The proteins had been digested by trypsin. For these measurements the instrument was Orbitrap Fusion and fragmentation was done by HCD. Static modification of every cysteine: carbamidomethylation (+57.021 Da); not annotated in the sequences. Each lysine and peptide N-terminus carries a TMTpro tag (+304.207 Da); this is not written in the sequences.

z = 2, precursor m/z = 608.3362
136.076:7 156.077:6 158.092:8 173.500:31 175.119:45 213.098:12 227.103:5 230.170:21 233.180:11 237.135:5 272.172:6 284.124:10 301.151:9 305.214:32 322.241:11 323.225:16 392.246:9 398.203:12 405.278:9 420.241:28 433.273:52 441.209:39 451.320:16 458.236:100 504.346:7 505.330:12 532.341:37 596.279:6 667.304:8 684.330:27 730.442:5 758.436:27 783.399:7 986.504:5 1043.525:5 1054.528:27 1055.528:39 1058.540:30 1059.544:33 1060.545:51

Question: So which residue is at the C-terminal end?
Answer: Arginine (R)

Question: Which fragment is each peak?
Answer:
175.119,y1 +R
458.236,y4 +PGE
684.330,y6 +PE
783.399,y7 +V
433.273,b1 +Q
532.341,b2 +V
758.436,b4 +PE
158.092,y1-NH3
441.209,y4-NH3
667.304,y6-NH3
405.278,a1
504.346,a2
730.442,a4
227.103,int(PE)
284.124,int(EPG)
305.214,whole tag

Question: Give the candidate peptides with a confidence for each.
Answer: QVPEPGER, probability 0.90

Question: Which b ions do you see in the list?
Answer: b1, b2 and b4.

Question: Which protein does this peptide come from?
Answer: Adhesion G protein-coupled receptor B2 (Adgrb2, D3ZN99), residues 1427 to 1434.

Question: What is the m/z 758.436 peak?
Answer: At m/z 758.436: b4, corresponding to the first 4 residues (QVPE), charge 1+.